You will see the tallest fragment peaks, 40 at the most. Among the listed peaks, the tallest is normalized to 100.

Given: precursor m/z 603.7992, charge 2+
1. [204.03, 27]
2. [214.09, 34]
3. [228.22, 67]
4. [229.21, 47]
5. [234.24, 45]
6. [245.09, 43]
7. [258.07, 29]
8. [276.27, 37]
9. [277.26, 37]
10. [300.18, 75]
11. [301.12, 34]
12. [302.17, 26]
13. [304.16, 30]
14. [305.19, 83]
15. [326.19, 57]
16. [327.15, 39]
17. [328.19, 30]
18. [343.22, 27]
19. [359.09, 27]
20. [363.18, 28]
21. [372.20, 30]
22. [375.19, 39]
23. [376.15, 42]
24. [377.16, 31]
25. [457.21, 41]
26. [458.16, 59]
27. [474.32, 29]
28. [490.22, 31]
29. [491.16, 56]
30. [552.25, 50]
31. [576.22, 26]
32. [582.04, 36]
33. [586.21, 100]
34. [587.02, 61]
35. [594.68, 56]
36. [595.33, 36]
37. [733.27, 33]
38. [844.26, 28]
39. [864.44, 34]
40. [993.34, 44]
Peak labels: y3 at 363.18 | y4 at 491.16 | y6 at 733.27 | y7 at 864.44 | y8 at 993.34 | b2 at 214.09 | b3 at 343.22 | b7 at 844.26 | b3-NH3 at 326.19 | b4-NH3 at 457.21 | b4 or y4-NH3 at 474.32 | p-H2O++ at 594.68
Matches:
1. GREMELQTSR [99%]
PTMs: none
Share of listed intensity explained: 28%
Bond coverage: 5 of 9
Source protein: Deoxyadenosine/deoxycytidine kinase (dck, P37529)
Protein positions: 152-161

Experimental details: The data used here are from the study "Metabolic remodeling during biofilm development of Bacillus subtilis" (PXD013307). Material from Bacillus subtilis subsp. subtilis NCIB 3610 = ATCC 6051 = DSM 10 was analysed. Experimental condition: strain: NCIB 3610; material: pellicle biofilm cells; time: 32 h. Protein cleavage by trypsin. Peptide fragmentation: HCD. Low-resolution MS/MS; allow 0.5 m/z on fragment masses.